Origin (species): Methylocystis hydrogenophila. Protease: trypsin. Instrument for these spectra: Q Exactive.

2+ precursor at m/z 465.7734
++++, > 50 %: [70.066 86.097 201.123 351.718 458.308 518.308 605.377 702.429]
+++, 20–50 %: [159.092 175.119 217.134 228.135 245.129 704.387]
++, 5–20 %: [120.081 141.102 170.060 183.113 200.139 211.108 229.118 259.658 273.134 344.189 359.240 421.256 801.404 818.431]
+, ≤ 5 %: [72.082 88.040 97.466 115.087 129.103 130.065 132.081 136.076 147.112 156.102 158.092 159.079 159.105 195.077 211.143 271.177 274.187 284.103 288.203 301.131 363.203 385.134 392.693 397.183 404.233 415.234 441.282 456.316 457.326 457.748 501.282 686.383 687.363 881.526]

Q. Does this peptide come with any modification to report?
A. No modifications to list.

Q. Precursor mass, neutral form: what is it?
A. 929.532 Da [(m/z − 1.00728) × 2].

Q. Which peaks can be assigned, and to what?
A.
175.12  y1
288.20  y2
359.24  y3
458.31  y4
605.38  y5
702.43  y6
351.72  y6^2
229.12  b2
158.09  y1-17
271.18  y2-17
441.28  y4-17
211.11  b2-18
88.04  a1
201.12  a2
211.14  internal IP
217.13  internal PF-28
245.13  internal PF
415.23  internal PFVA
70.07  imm. P
72.08  imm. V
86.10  imm. L/I
120.08  imm. F

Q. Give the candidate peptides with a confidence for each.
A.
#1 DIPFVALR | 99%
Probably mixed in: LNWPFVR/2 at m/z 466.26, with b2 228.14, y2 274.19, y3 421.26, y4 518.31, y5 704.39, y6 818.43